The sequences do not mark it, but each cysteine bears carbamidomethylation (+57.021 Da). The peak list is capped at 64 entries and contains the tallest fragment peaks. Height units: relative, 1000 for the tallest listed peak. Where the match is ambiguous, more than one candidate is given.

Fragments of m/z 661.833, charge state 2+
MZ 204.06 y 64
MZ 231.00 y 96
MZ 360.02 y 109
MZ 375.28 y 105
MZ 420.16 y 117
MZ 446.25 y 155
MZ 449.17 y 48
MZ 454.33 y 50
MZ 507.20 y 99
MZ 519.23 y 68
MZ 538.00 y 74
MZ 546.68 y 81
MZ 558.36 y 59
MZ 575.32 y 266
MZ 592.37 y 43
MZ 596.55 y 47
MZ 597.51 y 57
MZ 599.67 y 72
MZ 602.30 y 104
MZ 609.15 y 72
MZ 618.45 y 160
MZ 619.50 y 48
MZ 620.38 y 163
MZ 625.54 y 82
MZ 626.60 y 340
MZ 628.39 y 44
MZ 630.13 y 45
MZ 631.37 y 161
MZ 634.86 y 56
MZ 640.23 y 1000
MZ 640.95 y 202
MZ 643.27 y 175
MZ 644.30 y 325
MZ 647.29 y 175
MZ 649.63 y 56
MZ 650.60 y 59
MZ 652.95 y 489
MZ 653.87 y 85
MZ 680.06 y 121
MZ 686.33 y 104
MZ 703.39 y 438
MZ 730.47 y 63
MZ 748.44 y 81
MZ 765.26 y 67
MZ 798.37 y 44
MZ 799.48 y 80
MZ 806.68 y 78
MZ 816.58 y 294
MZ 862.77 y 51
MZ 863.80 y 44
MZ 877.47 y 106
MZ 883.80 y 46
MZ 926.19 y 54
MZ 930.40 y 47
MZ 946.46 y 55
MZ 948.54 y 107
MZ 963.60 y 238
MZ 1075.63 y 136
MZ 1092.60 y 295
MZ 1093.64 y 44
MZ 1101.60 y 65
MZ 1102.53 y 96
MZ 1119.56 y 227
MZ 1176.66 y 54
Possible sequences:
1. TEEFLQEAK(carb)GK [90%]
Matched intensity: 49%
Protein's organism: Bacillus subtilis
Precursor neutral mass: 1321.651 Da
Order not shown by the fragments: T1-E2
Assigned peaks: {"204.06": "y2", "231.00": "b2", "375.28": "y3", "446.25": "y4", "507.20": "b4", "558.36": "y5-NH3", "575.32": "y5", "592.37": "a5", "602.30": "b5-H2O", "620.38": "b5", "652.95": "precursor-H2O(2+)", "686.33": "y6-NH3", "703.39": "y6", "730.47": "b6-H2O", "748.44": "b6", "799.48": "y7-NH3", "816.58": "y7", "877.47": "b7", "930.40": "b8-H2O", "946.46": "y8-NH3", "948.54": "b8", "963.60": "y8", "1075.63": "y9-NH3", "1092.60": "y9", "1093.64": "y9 iso1", "1101.60": "b9-H2O", "1102.53": "b9-NH3", "1119.56": "b9", "1176.66": "b10"}

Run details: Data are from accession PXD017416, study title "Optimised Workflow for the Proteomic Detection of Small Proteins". The sample was taken from Bacillus subtilis subsp. subtilis str. 168. The sample: strain: 168 trp+; material: cells; extract: Lys-C digest; method: LTQ Orbitrap Elite, CID. The spectra were recorded with CID fragmentation. Fragment masses are of low resolution, good to about 0.5 m/z.